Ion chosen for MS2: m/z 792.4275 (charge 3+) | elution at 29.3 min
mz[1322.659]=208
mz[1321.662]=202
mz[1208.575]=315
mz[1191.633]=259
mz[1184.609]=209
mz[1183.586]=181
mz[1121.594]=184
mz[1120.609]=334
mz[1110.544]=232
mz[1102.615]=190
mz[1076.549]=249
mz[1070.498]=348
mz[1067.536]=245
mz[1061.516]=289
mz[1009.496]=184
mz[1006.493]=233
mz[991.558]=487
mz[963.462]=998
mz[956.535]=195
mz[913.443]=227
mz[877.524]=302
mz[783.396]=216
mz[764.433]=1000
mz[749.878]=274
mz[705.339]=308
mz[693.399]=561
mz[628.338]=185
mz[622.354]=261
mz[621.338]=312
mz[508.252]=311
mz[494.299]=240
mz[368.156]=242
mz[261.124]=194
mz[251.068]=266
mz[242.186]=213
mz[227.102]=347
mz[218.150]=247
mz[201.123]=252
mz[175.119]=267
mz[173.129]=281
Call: IKNTKVNQEEAENLAAQYLAK (confidence 99%)
Formula: C103H171N29O35
Monoisotopic mass: 2374.2492 Da
Precursor error: +4.8 ppm
Backbone bonds with an ion: 10 of 20
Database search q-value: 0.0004
Source protein: Myosin motor domain-containing protein (pdam_00004233, A0A3M6UH47)
Residues whose order the peaks leave open: I1-K2, N3-E10, Y18-L19, A20-K21
Interpreted peaks: 201.123 = y2-NH3, 218.150 = y2, 242.186 = b2, 494.299 = y4, 622.354 = y5, 628.338 = b11 2+, 693.399 = y6, 749.878 = b13 2+, 764.433 = y7, 877.524 = y8, 991.558 = y9, 1067.536 = y19 2+, 1120.609 = y10, 1184.609 = b10, 1191.633 = y11

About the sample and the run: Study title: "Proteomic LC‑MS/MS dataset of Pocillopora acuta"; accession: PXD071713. Sample from Pocillopora acuta. Recorded for this sample: material: whole larvae (pool of 10); time: planula larva. Protease: trypsin. The mass spectrometer used was Q Exactive HF, with HCD as the fragmentation method.